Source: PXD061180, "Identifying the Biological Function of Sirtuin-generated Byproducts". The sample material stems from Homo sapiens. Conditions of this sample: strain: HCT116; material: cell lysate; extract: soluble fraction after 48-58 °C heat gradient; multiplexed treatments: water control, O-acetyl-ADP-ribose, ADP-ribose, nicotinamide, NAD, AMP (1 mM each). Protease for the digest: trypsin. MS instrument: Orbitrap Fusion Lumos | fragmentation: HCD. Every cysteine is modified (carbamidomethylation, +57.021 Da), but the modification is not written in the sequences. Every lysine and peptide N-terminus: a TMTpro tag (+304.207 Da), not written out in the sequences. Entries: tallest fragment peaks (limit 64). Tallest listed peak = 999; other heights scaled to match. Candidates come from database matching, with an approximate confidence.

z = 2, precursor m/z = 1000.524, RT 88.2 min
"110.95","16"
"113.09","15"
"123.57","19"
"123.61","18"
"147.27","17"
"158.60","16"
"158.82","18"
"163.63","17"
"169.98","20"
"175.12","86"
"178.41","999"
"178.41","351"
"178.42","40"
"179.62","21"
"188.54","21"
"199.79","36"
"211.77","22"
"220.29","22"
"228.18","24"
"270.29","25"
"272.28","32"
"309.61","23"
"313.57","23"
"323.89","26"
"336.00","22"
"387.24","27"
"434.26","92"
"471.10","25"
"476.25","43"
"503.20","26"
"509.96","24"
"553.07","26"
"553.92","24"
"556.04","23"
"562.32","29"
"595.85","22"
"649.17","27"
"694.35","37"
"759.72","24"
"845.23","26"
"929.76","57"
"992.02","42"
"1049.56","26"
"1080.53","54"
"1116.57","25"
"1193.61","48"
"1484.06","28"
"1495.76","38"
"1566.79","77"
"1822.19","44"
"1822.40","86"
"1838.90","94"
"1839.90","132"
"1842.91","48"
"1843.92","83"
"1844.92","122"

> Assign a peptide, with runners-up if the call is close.
EAGQNFEIIFVSADR, 99%

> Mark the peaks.
434.26 b1, 175.12 y1, 1566.79 y14, 1080.53 b7, 1193.61 b8, 992.02 precursor-NH3++, 1495.76 y13, 694.35 y6, 562.32 b3, 1049.56 y9

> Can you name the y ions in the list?
y1, y6, y9, y13 and y14.